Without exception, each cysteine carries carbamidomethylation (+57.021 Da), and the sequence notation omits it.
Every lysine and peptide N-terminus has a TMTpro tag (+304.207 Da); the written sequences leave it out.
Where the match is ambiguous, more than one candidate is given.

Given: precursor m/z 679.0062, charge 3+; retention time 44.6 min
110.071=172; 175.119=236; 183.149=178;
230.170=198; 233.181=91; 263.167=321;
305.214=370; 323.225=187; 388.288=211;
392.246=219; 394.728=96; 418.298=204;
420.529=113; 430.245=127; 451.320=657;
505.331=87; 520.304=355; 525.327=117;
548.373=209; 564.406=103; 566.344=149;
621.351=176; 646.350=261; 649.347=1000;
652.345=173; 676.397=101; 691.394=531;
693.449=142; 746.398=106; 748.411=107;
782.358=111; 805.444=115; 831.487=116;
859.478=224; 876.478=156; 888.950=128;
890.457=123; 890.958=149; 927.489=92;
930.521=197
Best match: LSEGPAAMAGPGS[Phospho]PPRR (99%)
Molecular formula: C77[13C]7H141N24[15N]2O28PS | Error: -3.7 ppm | Matched intensity: 35% | Bonds covered: 7 of 16 | From protein: AP-4 complex accessory subunit RUSC2 (RUSC2, Q8N2Y8) | Protein's organism: Homo sapiens | Observed mass: 2033.997 Da | Residues whose order the peaks leave open: E3-G4, P5-A6, M8-S13, P14-R16
Ions assigned: 175.119: y1, 525.327: y4, 263.167: y4^2, 418.298: b1, 505.331: b2, 691.394: b4, 859.478: b6, 930.521: b7, 805.444: y8-H3PO4, 876.478: y9-H3PO4, 831.487: a6, 646.350: p-H3PO4^3, 305.214: tag ion

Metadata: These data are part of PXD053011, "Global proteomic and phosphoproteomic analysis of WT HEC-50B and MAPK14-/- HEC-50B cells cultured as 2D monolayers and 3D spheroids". Species sampled: Homo sapiens. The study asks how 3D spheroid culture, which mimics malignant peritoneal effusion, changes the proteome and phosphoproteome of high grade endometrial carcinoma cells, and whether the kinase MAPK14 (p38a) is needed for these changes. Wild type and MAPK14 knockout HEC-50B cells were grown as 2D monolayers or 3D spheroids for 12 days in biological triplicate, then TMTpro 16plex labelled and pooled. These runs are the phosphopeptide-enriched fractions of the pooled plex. Recorded for this sample: strain: HEC-50B; material: cells; time: 12 days culture; extract: phosphopeptides (Fe-NTA enrichment); mixed conditions: wild type and MAPK14 knockout, 2D monolayer and 3D spheroid; fraction: 1. Peptides were generated by digestion with trypsin. The mass spectrometer used was Orbitrap Exploris 480, with HCD as the fragmentation method.